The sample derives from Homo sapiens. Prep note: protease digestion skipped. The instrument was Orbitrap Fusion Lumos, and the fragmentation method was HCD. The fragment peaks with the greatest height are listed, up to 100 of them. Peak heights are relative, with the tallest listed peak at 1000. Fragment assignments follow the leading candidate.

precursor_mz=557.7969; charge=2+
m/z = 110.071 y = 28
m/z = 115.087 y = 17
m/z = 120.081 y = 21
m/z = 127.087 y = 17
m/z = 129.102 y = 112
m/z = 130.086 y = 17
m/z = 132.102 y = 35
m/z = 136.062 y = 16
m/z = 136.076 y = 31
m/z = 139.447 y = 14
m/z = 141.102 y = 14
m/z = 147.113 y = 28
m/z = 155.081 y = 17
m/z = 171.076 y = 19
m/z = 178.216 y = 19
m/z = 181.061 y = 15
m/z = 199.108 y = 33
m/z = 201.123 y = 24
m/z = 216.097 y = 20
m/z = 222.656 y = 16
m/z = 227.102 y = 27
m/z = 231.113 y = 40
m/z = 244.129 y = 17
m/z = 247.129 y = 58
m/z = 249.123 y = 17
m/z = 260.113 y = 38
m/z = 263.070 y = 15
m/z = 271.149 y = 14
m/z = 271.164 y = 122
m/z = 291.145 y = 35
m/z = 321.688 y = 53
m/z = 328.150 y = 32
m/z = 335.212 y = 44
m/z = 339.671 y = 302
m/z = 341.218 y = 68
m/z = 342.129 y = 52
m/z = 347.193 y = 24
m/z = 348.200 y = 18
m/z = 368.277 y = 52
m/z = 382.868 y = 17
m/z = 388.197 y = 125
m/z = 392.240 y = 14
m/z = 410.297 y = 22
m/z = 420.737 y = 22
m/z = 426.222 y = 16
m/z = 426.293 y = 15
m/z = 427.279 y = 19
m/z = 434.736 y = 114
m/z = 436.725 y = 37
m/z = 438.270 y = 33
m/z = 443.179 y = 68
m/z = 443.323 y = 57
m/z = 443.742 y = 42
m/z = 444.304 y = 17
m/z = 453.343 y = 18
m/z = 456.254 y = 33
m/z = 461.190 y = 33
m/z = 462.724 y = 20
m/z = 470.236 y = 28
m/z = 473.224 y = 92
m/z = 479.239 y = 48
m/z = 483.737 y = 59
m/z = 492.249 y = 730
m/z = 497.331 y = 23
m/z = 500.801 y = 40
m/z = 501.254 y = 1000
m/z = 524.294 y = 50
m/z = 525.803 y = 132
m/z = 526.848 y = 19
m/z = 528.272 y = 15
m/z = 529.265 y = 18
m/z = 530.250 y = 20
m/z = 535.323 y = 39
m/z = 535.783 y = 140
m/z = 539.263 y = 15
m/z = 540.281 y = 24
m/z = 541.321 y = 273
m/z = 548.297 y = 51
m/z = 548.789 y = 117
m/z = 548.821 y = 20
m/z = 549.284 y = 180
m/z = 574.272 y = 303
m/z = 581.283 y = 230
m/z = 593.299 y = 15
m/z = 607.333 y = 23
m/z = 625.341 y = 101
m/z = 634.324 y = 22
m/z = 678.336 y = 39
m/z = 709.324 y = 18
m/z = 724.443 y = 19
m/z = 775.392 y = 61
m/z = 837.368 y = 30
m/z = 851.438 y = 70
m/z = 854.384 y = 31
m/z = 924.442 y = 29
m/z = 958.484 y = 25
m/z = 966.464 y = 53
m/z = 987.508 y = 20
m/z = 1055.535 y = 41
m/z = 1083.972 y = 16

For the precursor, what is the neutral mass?
(m/z − 1.00728) × 2 = 1113.579 Da.

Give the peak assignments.
132.102: y1
247.129: y2
271.164: b4^2
321.688: b5^2
328.150: internal TPE
342.129: internal PED
426.222: b7-17^2
426.293: b3
434.736: b7^2
443.179: internal DTPE
470.236: internal RDTP
473.224: y4
483.737: b8-17^2
492.249: b8^2
524.294: b4-17
541.321: b4
548.789: parent-18^2
549.284: parent-17^2
574.272: y5
625.341: b5-17
851.438: b7-17
958.484: y8
966.464: b8-17

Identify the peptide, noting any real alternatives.
RIRDTPEDI
Reliability: confident, 99%

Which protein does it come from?
WD repeat-containing protein 55 (WDR55, Q9H6Y2), residues 27 to 35.

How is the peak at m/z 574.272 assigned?
m/z 574.272 is identified as y5, representing the last 5 residues (TPEDI), charge 1+.

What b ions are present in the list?
b3, b4, b5, b7 and b8.